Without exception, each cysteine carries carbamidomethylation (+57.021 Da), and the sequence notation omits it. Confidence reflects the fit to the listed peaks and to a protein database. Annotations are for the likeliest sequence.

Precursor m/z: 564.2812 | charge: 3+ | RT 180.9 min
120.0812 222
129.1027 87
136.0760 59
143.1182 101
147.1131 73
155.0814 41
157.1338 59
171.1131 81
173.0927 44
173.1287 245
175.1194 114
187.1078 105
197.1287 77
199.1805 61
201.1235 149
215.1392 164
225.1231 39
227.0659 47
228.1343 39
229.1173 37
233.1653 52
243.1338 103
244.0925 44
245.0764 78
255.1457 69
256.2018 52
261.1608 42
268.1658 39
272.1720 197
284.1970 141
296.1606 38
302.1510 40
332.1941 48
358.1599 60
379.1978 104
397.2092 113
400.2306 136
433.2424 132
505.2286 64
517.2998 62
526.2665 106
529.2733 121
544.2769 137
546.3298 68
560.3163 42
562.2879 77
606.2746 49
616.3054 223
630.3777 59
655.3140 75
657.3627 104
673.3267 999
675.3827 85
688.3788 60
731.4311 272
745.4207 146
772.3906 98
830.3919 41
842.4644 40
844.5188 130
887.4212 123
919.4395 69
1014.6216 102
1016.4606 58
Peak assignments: y6 at 673.3267 | y5 at 616.3054 | imm. F at 120.0812 | y2 at 272.1720 | a2 at 215.1392 | b5-H2O at 544.2769 | y3 at 400.2306 | int. LATF at 433.2424 | y8 at 887.4212 | y4 at 529.2733 | y1 at 175.1194 | b4-H2O at 397.2092 | b6-H2O at 657.3627 | b2 at 243.1338 | y7 at 772.3906 | int. ED at 245.0764 | b5 at 562.2879 | y6-H2O at 655.3140 | y2-NH3 at 255.1457 | b8 at 919.4395 | int. FLED at 505.2286 | int. LED at 358.1599 | y9 at 1016.4606 | int. FL-CO at 233.1653 | int. ED-H2O at 227.0659 | int. AT at 173.0927 | int. FL at 261.1608 | int. AT-H2O at 155.0814 | b2-H2O at 225.1231 | b3-H2O at 296.1606
Peptide call: ELATFLEDVGSEQPR, very strong
Theoretical neutral mass: 1689.8210 Da | Mass error: +0.5 ppm | Bond coverage: 11 of 14 | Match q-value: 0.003 | Neutral mass: 1689.822 Da | Peptide ends: one end was not made by the enzyme | Residues whose order the peaks leave open: E1-L2, A3-F5

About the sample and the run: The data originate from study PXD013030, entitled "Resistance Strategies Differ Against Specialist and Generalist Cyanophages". Sample conditions: organism: Synechococcus; treatment: cyanophage infection. Protein cleavage by trypsin. MS2 spectra: HCD, acquired on Q Exactive.